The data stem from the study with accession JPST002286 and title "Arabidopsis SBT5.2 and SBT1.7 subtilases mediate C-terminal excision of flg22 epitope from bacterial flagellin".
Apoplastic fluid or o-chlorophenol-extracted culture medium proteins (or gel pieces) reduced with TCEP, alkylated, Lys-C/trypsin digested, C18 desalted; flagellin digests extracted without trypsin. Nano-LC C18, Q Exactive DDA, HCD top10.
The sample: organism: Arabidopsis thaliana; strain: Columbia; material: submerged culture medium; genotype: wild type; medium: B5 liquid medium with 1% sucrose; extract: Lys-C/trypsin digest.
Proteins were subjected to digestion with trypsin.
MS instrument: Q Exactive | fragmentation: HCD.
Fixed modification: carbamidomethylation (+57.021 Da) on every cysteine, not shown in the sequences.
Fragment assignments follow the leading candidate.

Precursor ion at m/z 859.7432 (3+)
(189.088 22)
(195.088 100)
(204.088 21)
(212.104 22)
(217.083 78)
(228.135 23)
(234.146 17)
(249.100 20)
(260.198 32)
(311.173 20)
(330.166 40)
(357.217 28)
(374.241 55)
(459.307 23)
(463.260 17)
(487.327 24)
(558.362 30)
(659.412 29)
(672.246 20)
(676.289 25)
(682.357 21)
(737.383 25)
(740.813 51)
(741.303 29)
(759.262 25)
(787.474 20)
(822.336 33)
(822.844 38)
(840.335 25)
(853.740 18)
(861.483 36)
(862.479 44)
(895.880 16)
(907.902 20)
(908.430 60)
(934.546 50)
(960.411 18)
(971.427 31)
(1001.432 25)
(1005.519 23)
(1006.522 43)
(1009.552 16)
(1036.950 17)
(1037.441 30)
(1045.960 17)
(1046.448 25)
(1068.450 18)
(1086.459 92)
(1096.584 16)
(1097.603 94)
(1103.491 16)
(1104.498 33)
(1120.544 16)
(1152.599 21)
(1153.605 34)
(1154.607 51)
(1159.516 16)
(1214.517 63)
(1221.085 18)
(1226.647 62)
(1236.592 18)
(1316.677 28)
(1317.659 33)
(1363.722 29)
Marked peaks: 189.088 is internal SE-CO, 195.088 is b2+, 217.083 is internal SE, 228.135 is internal LN, 260.198 is y2+, 357.217 is y3-NH3+, 374.241 is y3+, 487.327 is y4+, 558.362 is y5+, 659.412 is y6+, 672.246 is b6+, 676.289 is b12++, 682.357 is y11++, 737.383 is y12-H2O++, 740.813 is b13++, 787.474 is y7+, 822.336 is b14++, 822.844 is b14++ 13C, 840.335 is b8-H2O+, 853.740 is precursor-H2O+++, 895.880 is b15++, 934.546 is y8+, 971.427 is b9+, 1001.432 is b17-H2O++, 1036.950 is b18-H2O++, 1037.441 is b18-NH3++, 1045.960 is b18++, 1068.450 is b10-H2O+, 1086.459 is b10+, 1097.603 is y9+, 1159.516 is b20++, 1214.517 is b11+, 1226.647 is y10+, 1363.722 is y11+
ID: HGTCSESVIDQHEYFQTALNLK
Estimated probability: 99%
Modifications: only the fixed ones | Calculated monoisotopic mass: 2576.1966 Da | Neutral mass: 2576.208 Da | Order not fixed by the main ion series: H1-G2, T3-E6, S7-I9, L21-K22